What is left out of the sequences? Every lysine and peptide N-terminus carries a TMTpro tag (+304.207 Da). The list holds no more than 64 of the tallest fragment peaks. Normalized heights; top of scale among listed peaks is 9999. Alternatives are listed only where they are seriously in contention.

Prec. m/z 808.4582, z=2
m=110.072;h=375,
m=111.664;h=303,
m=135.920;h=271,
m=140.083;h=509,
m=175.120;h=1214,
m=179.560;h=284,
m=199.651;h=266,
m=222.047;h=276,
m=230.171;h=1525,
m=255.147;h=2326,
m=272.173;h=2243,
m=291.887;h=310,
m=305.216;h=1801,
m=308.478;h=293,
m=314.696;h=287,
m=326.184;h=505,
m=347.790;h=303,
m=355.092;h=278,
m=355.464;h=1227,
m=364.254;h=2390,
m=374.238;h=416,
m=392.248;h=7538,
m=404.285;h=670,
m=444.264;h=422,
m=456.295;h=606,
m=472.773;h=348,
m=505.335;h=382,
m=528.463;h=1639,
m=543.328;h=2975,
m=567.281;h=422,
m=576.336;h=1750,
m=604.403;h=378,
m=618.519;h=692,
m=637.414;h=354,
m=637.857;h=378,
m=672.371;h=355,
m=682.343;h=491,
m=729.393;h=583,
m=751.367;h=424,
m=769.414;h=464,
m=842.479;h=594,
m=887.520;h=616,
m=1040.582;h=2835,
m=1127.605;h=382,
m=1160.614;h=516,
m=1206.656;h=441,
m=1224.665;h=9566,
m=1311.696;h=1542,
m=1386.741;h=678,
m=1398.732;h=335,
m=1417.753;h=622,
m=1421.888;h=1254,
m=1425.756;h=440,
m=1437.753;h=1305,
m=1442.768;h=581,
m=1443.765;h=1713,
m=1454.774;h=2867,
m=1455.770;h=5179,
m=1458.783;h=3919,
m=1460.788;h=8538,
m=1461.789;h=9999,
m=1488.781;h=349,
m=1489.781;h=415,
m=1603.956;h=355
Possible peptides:
1. SPSPTLGESLAPR [confident]
Modifications: only the fixed ones
Intensity explained: 42%
Backbone bonds with an ion: 10 of 12
Organism: Mus musculus
Stretches of unproven order: P4-T5, L10-A11
Annotation: y1 = 175.120; y2 = 272.173; y4 = 456.295; y5 = 543.328; y6 = 672.371; y7 = 729.393; y8 = 842.479; y10 = 1040.582; y11 = 1127.605; y12 = 1224.665; b1 = 392.248; b3 = 576.336; b6 = 887.520; b9 = 1160.614; y2-NH3 = 255.147; y3-NH3 = 326.184; y12-H2O = 1206.656; a1 = 364.254; intact tag = 305.216

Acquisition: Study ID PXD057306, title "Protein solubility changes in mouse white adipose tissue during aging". Organism(s): Mus musculus. Sample conditions: run type: fraction series; material: white adipose tissue; fraction: basic pH reverse phase fraction 26. The sample was digested using trypsin. Fragmentation by HCD; spectra measured on Q Exactive HF.